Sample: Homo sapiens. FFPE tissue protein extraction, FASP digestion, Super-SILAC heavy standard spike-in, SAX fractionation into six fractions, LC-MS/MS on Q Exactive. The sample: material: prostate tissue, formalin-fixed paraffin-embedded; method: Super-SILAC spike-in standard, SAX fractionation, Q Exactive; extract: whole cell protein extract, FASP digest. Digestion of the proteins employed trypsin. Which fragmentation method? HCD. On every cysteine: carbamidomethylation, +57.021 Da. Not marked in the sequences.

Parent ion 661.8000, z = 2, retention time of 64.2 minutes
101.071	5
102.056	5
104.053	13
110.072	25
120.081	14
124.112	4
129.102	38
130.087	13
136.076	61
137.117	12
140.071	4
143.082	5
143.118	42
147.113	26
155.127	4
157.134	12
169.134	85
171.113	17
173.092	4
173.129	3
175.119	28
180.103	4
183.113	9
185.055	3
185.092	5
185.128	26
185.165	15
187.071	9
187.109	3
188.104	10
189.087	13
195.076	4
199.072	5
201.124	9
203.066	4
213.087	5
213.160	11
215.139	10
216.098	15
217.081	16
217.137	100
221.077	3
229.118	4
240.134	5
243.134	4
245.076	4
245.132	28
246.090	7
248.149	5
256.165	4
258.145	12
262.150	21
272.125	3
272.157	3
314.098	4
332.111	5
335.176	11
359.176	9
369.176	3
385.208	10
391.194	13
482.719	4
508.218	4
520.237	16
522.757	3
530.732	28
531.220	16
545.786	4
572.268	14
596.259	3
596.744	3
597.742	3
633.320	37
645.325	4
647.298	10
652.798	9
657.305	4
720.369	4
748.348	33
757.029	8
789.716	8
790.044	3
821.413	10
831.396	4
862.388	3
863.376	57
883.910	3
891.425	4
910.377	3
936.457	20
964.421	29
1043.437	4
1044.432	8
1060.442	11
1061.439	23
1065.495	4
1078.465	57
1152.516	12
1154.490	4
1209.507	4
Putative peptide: LMNTN[+0.9840]DLEESR
Estimated confidence: very high
Mods: deamidation on N5
Molecular formula: C52H87N15O23S
Calculated monoisotopic mass: 1321.5820 Da
Precursor mass error: +2.6 ppm
Share of listed intensity explained: 48%
Protein match: Legumain (LGMN, Q99538)
Organism: Homo sapiens
Measured neutral mass: 1321.585 Da
Fragment annotation: imm E (102.056) | imm M (104.053) | y1 (175.119) | int NT-CO (188.104) | int TN[+0.9840]-CO (189.087) | int TN[+0.9840]-H2O (199.072) | int DL-CO (201.124) | int LE-CO (215.139) | int NT (216.098) | int TN[+0.9840] (217.081) | a2 (217.137) | int DL (229.118) | int LE (243.134) | b2 (245.132) | int MN (246.090) | y2 (262.150) | int TN[+0.9840]D-H2O (314.098) | int TN[+0.9840]D (332.111) | b3 (359.176) | y3 (391.194) | y8^2 (482.719) | y4 (520.237) | y9-H2O^2 (530.732) | y9-NH3^2 (531.220) | y10-NH3^2 (596.744) | y5 (633.320) | precursor-H2O^2 (652.798) | y6 (748.348) | y7 (863.376) | y8 (964.421) | b9-H2O (1043.437) | b9 (1061.439) | y9 (1078.465) | y10 (1209.507)